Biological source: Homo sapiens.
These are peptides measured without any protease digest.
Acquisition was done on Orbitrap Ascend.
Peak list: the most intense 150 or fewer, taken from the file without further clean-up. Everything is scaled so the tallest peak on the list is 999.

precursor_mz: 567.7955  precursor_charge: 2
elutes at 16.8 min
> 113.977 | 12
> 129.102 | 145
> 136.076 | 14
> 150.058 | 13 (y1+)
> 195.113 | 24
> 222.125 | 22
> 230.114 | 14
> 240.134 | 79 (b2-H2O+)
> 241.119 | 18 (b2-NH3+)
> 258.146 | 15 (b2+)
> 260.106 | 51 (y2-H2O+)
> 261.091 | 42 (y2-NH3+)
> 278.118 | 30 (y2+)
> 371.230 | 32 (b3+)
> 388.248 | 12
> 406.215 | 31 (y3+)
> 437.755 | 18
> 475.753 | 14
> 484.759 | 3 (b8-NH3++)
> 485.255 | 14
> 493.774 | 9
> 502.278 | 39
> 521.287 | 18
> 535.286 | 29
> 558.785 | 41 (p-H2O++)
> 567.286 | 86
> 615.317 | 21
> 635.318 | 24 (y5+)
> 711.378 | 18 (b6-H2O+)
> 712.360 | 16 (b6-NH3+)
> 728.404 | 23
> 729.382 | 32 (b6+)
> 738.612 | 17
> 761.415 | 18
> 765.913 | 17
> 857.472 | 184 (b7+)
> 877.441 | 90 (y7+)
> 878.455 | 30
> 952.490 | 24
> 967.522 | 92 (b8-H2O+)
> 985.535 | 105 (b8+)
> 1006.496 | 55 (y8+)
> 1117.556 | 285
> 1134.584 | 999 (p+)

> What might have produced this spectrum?
* KEIETQKQM | 99%

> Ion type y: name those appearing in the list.
y1, y2, y3, y5, y7 and y8.

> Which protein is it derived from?
Rho GTPase-activating protein 25 (ARHGAP25, P42331), residues 562 to 570.